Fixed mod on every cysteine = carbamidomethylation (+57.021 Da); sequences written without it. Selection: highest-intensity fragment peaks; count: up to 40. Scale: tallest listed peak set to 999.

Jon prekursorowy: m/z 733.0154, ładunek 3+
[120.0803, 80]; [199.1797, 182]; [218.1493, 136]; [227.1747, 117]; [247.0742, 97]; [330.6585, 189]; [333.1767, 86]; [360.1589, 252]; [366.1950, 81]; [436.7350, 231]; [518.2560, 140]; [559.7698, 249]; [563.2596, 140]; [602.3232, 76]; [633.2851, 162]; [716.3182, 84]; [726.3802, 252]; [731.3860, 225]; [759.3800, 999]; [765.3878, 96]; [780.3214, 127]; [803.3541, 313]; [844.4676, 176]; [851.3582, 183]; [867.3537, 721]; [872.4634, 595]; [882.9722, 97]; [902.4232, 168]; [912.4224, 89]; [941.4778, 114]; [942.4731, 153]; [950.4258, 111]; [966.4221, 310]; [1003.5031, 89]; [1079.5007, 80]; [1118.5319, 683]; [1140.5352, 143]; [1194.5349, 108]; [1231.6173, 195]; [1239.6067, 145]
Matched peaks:
120.08,Imm-F
218.15,y2
247.07,internal-MD
330.66,b6++
333.18,y3
360.16,internal-IMD
436.74,b8++
518.26,y5
559.77,b10++
563.26,b5
633.29,y6
716.32,y7-CH4SO
731.39,a7
759.38,b7
780.32,y7
803.35,y8-CH4SO
844.47,a8
867.35,y8
872.46,b8
902.42,y9-CH4SO
966.42,y9
1003.50,b9
1079.50,y10
1118.53,b10
1194.53,y11
1231.62,b11
Candidates, best first:
  FRDGSPVIMDLVSM[+15.9949]DNADAK: 99%
Explained intensity: 78%
Backbone bonds with an ion: 13 of 19
Source protein: Cell division protein SepF (sepF, P9WGJ5)
Protein's organism: Mycobacterium tuberculosis
Neutral mass: 2196.024 Da
Order taken from the database: F1-S5, N16-A17, A19-K20
Likely interfering peptide: LIVDLM[+15.9949]YEGGLAR, 2+, precursor 733.39. Ions: b2 227.17, y6 602.32, y7 765.39, y8 912.42, y10 1140.54, y11 1239.61

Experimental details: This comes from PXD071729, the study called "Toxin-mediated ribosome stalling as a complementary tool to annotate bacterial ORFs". Species: Mycobacterium tuberculosis H37Rv. Digest: trypsin. Measurements were performed with Orbitrap Eclipse as the instrument.